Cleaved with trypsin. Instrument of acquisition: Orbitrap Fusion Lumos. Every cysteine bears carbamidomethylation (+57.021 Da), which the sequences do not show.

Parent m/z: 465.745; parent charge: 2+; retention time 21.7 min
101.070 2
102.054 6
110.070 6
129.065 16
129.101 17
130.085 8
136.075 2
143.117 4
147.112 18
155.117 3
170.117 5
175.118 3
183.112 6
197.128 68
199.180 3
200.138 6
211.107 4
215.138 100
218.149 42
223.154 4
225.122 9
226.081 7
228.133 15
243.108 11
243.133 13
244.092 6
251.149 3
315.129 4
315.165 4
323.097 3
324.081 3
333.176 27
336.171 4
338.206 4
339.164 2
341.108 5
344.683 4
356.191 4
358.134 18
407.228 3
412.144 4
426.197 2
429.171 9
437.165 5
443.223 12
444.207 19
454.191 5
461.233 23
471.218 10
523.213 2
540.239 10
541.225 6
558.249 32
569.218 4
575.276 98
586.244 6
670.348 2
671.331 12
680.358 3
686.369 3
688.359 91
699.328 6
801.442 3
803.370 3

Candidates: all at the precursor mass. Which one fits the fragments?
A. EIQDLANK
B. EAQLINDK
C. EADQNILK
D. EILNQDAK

D (EILNQDAK).

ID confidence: very strong
Identified fragments: a2 = 215.14; y5 = 575.28; y6 = 688.36; y2 = 218.15; y5-NH3 = 558.25; y3 = 333.18; y4 = 461.23; y4-NH3 = 444.21; internal NQD = 358.13; y1 = 147.11; y1-H2O = 129.10; internal LN = 228.13; b2 = 243.13; y4-H2O = 443.22; y6-NH3 = 671.33; internal NQ = 243.11; internal LNQD = 471.22; internal NQDA = 429.17; b2-H2O = 225.12; y1-NH3 = 130.09; internal QD = 244.09; y2-H2O = 200.14; a1 = 102.05; internal QDA = 315.13; y6-NH3++ = 336.17; b3-H2O = 338.21; internal LNQ = 356.19; y6++ = 344.68; y3-H2O = 315.17; y7 = 801.44; y6-H2O = 670.35; Q immonium = 101.07